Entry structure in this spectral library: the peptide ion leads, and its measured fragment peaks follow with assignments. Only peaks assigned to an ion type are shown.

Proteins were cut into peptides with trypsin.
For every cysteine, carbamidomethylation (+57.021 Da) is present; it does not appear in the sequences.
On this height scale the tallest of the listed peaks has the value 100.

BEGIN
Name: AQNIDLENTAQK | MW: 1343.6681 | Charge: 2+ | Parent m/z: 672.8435
m/e  I  assignment
129.102  10  y(1)-H2O
147.113  12  y(1)
183.077  47  b(2)-NH3
200.103  100  b(2)
200.139  27  int(NI-CO)
228.135  6  int(NI)
257.161  4  y(2)-H2O
258.147  4  y(2)-NH3
275.172  11  y(2)
297.118  14  b(3)-NH3
314.146  50  b(3)
343.163  4  int(NID)
346.211  10  y(3)
399.237  14  a(4)
427.233  10  b(4)
447.255  19  y(4)
561.298  19  y(5)
690.340  27  y(6)
803.430  25  y(7)
918.452  77  y(8)
1031.539  18  y(9)
1145.579  30  y(10)
END
P(correct): 99%

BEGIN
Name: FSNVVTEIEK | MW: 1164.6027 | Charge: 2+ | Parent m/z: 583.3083
m/e  I  assignment
84.081  3  Imm-K-NH3
86.097  4  Imm-L/I
87.056  18  Imm-N
120.081  100  Imm-F
129.102  4  y(1)-H2O
130.086  3  y(1)-NH3
147.113  5  y(1)
186.124  15  int(NV-CO)
202.082  6  int(SN)
207.113  31  a(2)
214.118  4  int(NV)
217.098  3  b(2)-H2O
231.098  5  int(TE)
235.108  13  b(2)
258.145  6  y(2)-H2O
276.156  8  y(2)
301.151  4  int(SNV)
312.155  4  int(VTE-H2O)
330.165  3  int(VTE)
331.139  8  b(3)-H2O
349.151  11  b(3)
389.240  9  y(3)
420.224  9  a(4)
448.219  7  b(4)
500.269  2  y(4)-H2O
518.282  7  y(4)
619.330  25  y(5)
718.398  41  y(6)
817.466  12  y(7)
931.510  10  y(8)
1018.543  6  y(9)
END
P(correct): 99%

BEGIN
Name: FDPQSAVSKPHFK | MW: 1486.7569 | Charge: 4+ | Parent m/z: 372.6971
m/e  I  assignment
110.072  7  Imm-H
120.081  100  Imm-F
129.103  67  y(1)-H2O
130.087  11  y(1)-NH3
147.113  14  y(1)
263.103  13  b(2)
294.182  14  y(2)
295.141  14  int(PQS-H2O)
313.152  6  int(PQS)
421.748  9  y(7)++
431.241  8  y(3)
510.284  5  y(4)-H2O
528.293  48  y(4)
743.419  23  y(6)
END
P(correct): 99%